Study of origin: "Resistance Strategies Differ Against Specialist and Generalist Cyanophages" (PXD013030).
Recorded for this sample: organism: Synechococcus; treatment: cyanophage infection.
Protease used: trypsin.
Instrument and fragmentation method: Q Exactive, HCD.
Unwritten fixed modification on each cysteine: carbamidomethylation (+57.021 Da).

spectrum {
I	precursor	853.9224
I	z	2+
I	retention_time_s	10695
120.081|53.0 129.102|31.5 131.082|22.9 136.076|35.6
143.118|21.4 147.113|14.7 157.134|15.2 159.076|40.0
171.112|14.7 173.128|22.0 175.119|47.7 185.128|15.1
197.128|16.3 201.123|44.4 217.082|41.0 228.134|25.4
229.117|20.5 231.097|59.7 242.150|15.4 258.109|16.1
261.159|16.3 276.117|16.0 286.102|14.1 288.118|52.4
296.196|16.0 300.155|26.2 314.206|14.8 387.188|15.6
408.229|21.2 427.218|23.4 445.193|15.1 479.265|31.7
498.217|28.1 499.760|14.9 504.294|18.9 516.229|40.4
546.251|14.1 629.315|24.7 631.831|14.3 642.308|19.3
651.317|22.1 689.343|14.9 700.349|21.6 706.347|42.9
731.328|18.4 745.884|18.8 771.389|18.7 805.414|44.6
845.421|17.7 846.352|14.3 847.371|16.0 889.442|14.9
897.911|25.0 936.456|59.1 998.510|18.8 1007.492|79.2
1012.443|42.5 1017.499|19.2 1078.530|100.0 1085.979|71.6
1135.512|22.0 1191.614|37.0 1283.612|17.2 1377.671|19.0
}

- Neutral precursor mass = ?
  It comes to 1705.830 Da, via (m/z − 1.00728) × 2.

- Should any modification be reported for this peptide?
  None to report.

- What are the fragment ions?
  175.119 → y_1
504.294 → y_4
706.347 → y_6
805.414 → y_7
936.456 → y_8
1007.492 → y_9
1078.530 → y_10
1191.614 → y_11
631.831 → y_12++
1377.671 → y_13
689.343 → y_13++
745.884 → y_14++
217.082 → b_2
445.193 → b_4
516.229 → b_5
629.315 → b_6
700.349 → b_7
771.389 → b_8
498.217 → b_5-H2O
300.155 → int(IDA)

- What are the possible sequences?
  SEIDALAAMVSDSNKR
Probability correct: 99%

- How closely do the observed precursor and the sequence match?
  Referenced to the computed m/z of 853.9225, the error is -0.1 ppm.

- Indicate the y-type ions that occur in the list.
  y1, y4, y6, y7, y8, y9, y10, y11, y12, y13 and y14.

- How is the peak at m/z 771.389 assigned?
  The peak at m/z 771.389 is b_8: the first 8 residues (SEIDALAA), charge 1+.

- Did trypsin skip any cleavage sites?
  It contains 1, located after K15.